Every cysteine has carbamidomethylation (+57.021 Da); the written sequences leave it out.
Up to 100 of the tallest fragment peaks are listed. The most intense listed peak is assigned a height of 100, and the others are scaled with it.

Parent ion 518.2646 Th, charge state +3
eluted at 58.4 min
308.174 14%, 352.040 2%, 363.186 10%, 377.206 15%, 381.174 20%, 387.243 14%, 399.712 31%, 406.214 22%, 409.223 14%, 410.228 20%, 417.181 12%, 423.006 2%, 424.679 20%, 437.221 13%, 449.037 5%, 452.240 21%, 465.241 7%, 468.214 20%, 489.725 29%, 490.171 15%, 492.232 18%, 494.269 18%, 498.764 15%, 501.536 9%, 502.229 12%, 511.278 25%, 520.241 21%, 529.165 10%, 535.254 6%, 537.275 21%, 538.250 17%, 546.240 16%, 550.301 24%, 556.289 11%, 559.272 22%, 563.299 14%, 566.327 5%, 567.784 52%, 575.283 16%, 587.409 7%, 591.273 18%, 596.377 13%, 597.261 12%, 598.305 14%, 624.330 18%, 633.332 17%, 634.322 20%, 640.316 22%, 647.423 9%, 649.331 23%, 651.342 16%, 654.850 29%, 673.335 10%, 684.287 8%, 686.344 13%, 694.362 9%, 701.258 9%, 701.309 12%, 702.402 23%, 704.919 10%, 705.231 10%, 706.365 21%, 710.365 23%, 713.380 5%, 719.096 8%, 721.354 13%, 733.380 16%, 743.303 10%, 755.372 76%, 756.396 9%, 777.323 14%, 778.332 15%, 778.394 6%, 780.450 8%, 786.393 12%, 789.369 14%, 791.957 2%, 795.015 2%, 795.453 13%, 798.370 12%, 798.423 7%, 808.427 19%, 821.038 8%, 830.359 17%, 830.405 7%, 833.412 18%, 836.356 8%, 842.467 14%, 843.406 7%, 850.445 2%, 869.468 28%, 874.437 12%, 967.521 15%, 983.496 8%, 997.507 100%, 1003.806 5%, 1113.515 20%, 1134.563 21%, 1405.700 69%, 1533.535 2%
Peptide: FTGIHEIAFNEFK, probability 99%
PTMs: none
Error: -0.1 ppm
Cleavages seen: 7 of 12
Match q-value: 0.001
Ion assignments: internal GIH (308.17), b7 2+ (399.71), internal TGIH (409.22), y4-NH3 (520.24), y4 (537.28), b5 (556.29), y9-NH3 2+ (559.27), y9 2+ (567.78), y10 2+ (624.33), y12-H2O 2+ (694.36), y6 (755.37), b7 (798.42), y7-H2O (850.45), b8 (869.47), y8 (997.51), b10-NH3 (1113.52), y9 (1134.56), y12 (1405.70)

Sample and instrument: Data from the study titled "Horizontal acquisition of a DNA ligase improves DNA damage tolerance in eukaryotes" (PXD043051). organism=Adineta vaga. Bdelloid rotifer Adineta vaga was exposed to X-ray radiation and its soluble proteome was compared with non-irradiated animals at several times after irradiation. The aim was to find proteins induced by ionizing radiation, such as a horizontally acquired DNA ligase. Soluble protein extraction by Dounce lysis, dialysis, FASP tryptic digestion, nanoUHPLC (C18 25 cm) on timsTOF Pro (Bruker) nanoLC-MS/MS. Conditions of this sample: material: whole animal soluble protein extract. Proteins were cut into peptides with trypsin. Instrument: timsTOF Pro.